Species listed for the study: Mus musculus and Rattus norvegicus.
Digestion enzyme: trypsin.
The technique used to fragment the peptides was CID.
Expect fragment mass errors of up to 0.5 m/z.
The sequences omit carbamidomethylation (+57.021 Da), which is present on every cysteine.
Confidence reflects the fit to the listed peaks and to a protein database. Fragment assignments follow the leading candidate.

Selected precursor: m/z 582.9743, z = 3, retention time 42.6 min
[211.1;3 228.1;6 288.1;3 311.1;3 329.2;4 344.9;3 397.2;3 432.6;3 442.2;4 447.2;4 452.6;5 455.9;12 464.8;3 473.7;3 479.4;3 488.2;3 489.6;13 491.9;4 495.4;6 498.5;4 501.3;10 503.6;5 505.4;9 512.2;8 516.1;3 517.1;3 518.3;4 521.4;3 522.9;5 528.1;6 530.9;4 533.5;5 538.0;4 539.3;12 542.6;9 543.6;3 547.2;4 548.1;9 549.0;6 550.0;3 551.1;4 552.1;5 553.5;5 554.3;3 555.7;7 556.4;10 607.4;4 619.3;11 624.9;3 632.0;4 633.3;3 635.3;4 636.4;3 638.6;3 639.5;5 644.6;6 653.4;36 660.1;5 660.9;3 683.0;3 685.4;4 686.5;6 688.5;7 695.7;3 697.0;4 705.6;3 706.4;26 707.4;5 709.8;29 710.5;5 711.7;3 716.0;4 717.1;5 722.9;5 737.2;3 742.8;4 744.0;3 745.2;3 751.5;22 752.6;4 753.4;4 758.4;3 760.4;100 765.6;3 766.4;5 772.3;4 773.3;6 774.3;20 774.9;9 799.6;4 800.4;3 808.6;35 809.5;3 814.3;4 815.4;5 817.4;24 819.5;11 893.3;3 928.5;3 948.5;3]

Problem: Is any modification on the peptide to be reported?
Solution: None.

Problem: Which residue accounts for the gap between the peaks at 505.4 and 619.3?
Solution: With a residue mass of 114.0, asparagine (N) matches the gap of 113.9.

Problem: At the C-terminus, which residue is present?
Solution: K, that is, lysine.

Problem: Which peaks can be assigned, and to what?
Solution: 505.4 -> y5; 619.3 -> y6; 706.4 -> y7; 819.5 -> y8; 948.5 -> y9; 653.4 -> y12++; 709.8 -> y13++; 760.4 -> y14++; 817.4 -> y15++; 228.1 -> b2; 329.2 -> b3; 928.5 -> b8; 751.5 -> y14-H2O++; 808.6 -> y15-H2O++; 455.9 -> b8-H2O++; 707.4 -> y7 isotope

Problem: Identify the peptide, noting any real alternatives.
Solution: LNTIGHYEISNGSTIK (confidence 0.99)

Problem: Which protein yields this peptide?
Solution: Plexin-C1 (Plxnc1, Q9QZC2, Mus musculus), residues 1292 to 1307; it is shared, with other genes numbering 1.

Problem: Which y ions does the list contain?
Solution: y5, y6, y7, y8, y9, y12, y13, y14 and y15.

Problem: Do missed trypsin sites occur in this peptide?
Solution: The peptide contains none.